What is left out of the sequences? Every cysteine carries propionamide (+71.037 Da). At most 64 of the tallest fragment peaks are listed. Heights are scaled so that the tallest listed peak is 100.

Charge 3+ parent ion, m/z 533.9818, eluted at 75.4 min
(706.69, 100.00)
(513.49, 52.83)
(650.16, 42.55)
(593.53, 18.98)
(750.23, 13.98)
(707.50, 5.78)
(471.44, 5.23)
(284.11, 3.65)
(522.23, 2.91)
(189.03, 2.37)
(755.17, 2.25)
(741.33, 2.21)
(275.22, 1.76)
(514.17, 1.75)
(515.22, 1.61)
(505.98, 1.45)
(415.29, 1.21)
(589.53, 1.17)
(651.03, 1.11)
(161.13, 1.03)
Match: TSLIEAIAALVQDKK 90%
Modifications: none
Formula: C71H126N18O23
Calculated monoisotopic mass: 1598.9243 Da
Error: -0.5 ppm
Explained intensity: 72%
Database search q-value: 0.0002
Peak labels: 275.22 y2, 593.53 y11^2, 650.16 y12^2, 706.69 y13^2, 471.44 y13^3, 750.23 y14^2, 189.03 b2, 415.29 b4, 284.11 b3-H2O

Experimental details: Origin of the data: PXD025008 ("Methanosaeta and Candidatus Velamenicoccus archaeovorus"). The sample: run type: fraction series; organism: Methanosaeta and Candidatus Velamenicoccus archaeovorus (enrichment culture); material: cells; medium: methanogenic medium with limonene as carbon source; extract: 10 000 S pellet (10kS cells); fraction: gel slice 04. The proteins had been digested by trypsin. The instrument in this experiment was LTQ Orbitrap Velos; ions were fragmented by CID. Fragment tolerance: 0.5 m/z.